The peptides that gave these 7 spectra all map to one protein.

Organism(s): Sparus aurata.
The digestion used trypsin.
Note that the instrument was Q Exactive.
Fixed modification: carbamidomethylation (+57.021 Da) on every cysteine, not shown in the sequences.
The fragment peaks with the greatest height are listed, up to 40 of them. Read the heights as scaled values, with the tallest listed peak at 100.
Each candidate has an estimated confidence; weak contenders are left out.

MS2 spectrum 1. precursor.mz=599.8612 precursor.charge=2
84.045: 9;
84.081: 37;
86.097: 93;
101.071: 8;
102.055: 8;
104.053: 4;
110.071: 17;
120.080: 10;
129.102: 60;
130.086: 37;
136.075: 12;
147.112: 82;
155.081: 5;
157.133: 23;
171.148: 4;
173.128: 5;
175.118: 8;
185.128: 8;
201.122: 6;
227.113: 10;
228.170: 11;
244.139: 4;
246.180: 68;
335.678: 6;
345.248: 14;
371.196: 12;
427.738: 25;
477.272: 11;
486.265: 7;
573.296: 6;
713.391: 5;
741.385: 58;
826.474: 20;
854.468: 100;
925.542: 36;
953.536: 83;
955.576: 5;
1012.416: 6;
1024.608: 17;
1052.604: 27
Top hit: SRLESPALVVK
How sure: 99%
Peak labels: 84.045 (Imm-E-H2O), 84.081 (Imm-K-NH3), 86.097 (Imm-L/I), 102.055 (Imm-E), 129.102 (y1-H2O), 130.086 (y1-NH3), 147.112 (y1), 157.133 (int. AL-CO), 185.128 (int. AL), 227.113 (b2-NH3), 228.170 (y2-H2O), 244.139 (b2), 246.180 (y2), 335.678 (b6^2), 345.248 (y3), 371.196 (b7^2), 427.738 (b8^2), 477.272 (b9^2), 486.265 (b4), 573.296 (b5), 713.391 (a7), 741.385 (b7), 826.474 (a8), 854.468 (b8), 925.542 (a9), 953.536 (b9), 955.576 (y9), 1024.608 (a10), 1052.604 (b10)

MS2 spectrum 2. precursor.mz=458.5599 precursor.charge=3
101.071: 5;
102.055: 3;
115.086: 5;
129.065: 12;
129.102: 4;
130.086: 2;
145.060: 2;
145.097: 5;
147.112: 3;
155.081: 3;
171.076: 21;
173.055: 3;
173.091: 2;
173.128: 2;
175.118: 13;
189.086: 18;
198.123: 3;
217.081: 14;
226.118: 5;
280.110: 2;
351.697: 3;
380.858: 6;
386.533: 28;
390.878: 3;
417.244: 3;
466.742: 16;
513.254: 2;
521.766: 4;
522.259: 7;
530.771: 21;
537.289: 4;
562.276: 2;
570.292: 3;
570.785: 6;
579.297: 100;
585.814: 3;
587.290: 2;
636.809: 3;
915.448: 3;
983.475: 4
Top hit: TDPQTERELER
How sure: 99%
Peak labels: 101.071 (Imm-Q), 102.055 (Imm-E), 175.118 (y1), 189.086 (a2), 198.123 (int. PQ-CO), 217.081 (b2), 226.118 (int. PQ), 351.697 (y5^2), 386.533 (y9^3), 417.244 (y3), 466.742 (y7^2), 521.766 (y8-H2O^2), 522.259 (y8-NH3^2), 530.771 (y8^2), 570.292 (y9-H2O^2), 570.785 (y9-NH3^2), 579.297 (y9^2), 636.809 (y10^2), 915.448 (y7-NH3)

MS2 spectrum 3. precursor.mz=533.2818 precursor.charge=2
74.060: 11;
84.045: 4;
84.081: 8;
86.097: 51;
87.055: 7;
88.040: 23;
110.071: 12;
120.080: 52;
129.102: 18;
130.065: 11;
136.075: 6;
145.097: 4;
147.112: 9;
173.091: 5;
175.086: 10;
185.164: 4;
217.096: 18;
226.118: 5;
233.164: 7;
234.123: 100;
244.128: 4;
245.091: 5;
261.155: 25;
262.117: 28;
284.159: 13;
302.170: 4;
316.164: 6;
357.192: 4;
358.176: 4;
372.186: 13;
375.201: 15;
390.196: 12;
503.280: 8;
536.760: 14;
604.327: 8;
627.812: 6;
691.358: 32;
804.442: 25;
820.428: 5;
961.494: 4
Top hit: NFLSTIENK
How sure: 99%
Peak labels: 74.060 (Imm-T), 84.045 (Imm-E-H2O), 84.081 (Imm-K-NH3), 86.097 (Imm-L/I), 87.055 (a1), 120.080 (Imm-F), 129.102 (y1-H2O), 147.112 (y1), 234.123 (a2), 244.128 (y2-NH3), 245.091 (b2-NH3), 261.155 (y2), 262.117 (b2), 284.159 (int. LST-H2O), 302.170 (int. LST), 357.192 (b3-H2O), 358.176 (b3-NH3), 372.186 (y3-H2O), 375.201 (b3), 390.196 (y3), 503.280 (y4), 604.327 (y5), 691.358 (y6), 804.442 (y7)

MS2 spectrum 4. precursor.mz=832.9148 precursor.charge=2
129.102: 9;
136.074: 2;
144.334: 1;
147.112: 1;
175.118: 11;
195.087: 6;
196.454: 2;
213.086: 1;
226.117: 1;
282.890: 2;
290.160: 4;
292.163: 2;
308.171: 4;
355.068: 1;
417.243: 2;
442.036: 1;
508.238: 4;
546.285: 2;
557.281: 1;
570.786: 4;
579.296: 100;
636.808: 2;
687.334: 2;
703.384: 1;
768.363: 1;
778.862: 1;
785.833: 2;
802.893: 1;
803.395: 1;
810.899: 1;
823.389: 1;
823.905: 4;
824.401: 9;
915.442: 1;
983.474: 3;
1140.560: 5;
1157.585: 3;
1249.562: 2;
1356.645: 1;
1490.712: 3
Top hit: YKTDPQTERELER
How sure: 99%
Peak labels: 136.074 (Imm-Y), 175.118 (y1), 213.086 (int. DP), 226.117 (int. PQ), 292.163 (b2), 417.243 (y3), 508.238 (b4), 546.285 (y4), 570.786 (y9-NH3^2), 579.296 (y9^2), 636.808 (y10^2), 687.334 (y11^2), 823.905 (parent-H2O^2), 824.401 (parent-NH3^2), 915.442 (y7-NH3), 1140.560 (y9-NH3), 1157.585 (y9), 1490.712 (b12)

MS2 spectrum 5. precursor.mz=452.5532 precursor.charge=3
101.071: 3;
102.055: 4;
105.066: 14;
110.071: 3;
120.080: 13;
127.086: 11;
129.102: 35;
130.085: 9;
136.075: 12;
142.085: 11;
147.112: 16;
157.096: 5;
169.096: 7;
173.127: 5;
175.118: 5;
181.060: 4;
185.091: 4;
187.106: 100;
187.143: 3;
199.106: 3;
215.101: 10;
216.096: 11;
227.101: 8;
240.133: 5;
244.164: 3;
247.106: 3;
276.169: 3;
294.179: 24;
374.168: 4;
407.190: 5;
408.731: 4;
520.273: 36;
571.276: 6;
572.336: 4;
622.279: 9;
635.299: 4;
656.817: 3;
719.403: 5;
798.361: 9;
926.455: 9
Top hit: DVSQKYDPEFK
How sure: 99%
Peak labels: 101.071 (Imm-Q), 102.055 (Imm-E), 120.080 (Imm-F), 129.102 (y1-H2O), 130.085 (y1-NH3), 136.075 (Imm-Y), 147.112 (y1), 187.106 (a2), 199.106 (int. PE-CO), 215.101 (b2), 216.096 (int. SQ), 227.101 (int. PE), 276.169 (y2-H2O), 294.179 (y2), 374.168 (int. PEF), 407.190 (int. KYD), 520.273 (y4), 571.276 (y9^2), 635.299 (y5), 798.361 (y6), 926.455 (y7)

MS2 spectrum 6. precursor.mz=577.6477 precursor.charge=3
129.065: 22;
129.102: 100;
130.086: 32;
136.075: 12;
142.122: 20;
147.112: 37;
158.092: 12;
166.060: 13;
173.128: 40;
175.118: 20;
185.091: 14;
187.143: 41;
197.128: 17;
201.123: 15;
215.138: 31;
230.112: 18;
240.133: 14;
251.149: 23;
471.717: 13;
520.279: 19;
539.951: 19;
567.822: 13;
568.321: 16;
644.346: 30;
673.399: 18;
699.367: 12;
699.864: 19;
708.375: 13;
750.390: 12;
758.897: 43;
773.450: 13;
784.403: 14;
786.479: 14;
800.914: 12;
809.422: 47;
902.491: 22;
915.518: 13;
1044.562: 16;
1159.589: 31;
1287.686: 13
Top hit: ITTQKDEEIERLQK
How sure: 99%
Peak labels: 129.102 (y1-H2O), 130.086 (y1-NH3), 147.112 (y1), 187.143 (a2), 197.128 (b2-H2O), 215.138 (b2), 230.112 (int. TQ), 539.951 (y13^3), 644.346 (y10^2), 673.399 (y5), 699.367 (y11-H2O^2), 699.864 (y11-NH3^2), 708.375 (y11^2), 750.390 (y12-NH3^2), 758.897 (y12^2), 784.403 (b13-NH3^2), 786.479 (y6), 800.914 (y13-NH3^2), 809.422 (y13^2), 915.518 (y7), 1044.562 (y8), 1159.589 (y9), 1287.686 (y10)

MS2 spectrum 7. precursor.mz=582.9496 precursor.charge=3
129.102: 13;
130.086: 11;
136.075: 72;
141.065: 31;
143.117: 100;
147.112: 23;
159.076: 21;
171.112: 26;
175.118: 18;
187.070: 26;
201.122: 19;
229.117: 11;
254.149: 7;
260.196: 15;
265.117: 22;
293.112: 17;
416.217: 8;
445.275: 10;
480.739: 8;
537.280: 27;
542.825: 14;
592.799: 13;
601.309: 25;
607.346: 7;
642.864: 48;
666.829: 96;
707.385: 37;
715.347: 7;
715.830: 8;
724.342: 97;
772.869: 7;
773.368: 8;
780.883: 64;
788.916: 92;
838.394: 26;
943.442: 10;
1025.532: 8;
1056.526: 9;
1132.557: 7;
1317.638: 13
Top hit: ADLDMQLEELERER
How sure: 99%
Peak labels: 159.076 (a2), 175.118 (y1), 187.070 (b2), 201.122 (int. DL-CO), 229.117 (int. DL), 416.217 (y6^2), 480.739 (y7^2), 537.280 (y8^2), 592.799 (y9-NH3^2), 601.309 (y9^2), 666.829 (y10^2), 715.830 (y11-NH3^2), 724.342 (y11^2), 780.883 (y12^2), 838.394 (y13^2), 943.442 (y7-NH3), 1056.526 (y8-NH3)

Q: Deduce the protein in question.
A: Periplakin (PPL, A0A671V0I1).